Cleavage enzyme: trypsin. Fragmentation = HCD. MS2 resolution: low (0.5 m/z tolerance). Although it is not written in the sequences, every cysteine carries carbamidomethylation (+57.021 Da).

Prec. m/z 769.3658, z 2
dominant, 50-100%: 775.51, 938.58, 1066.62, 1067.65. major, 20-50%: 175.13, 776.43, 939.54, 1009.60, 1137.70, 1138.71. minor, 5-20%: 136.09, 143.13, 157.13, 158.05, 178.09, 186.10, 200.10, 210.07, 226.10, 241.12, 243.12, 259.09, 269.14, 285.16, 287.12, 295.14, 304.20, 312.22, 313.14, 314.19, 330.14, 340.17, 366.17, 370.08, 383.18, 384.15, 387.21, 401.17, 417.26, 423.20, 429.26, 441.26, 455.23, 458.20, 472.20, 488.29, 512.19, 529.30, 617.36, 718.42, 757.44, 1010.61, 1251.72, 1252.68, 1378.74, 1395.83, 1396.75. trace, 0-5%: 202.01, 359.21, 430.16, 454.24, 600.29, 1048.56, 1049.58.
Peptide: [Carbamyl]-VGSNAGAYGTEALER (80%)
Measured neutral mass: 1536.717 Da
Peak identities:
m/z 1066.62: y10
m/z 775.51: y7
m/z 938.58: y8
m/z 1067.65: y10 M+1
m/z 1137.70: y11
m/z 175.13: y1
m/z 776.43: y7 M+1
m/z 1009.60: y9
m/z 939.54: y8 M+1
m/z 1138.71: y11 M+1
m/z 143.13: b1
m/z 200.10: b2
m/z 488.29: y4
m/z 1395.83: y14
m/z 472.20: b5
m/z 1010.61: y9 M+1
m/z 718.42: y6
m/z 259.09: a3
m/z 1251.72: y12
m/z 157.13: y1-H2O
m/z 1396.75: y14 M+1
m/z 384.15: b4-NH3
m/z 455.23: b5-NH3
m/z 617.36: y5
m/z 383.18: b4-H2O
m/z 1252.68: y12 M+1
m/z 529.30: b6
m/z 304.20: y2
m/z 136.09: imm Y
m/z 269.14: b3-H2O
m/z 401.17: b4
m/z 512.19: b6-NH3
m/z 1378.74: y14-NH3
m/z 757.44: y7-H2O
m/z 417.26: y3
m/z 600.29: b7
m/z 1048.56: y10-H2O
m/z 454.24: b5-H2O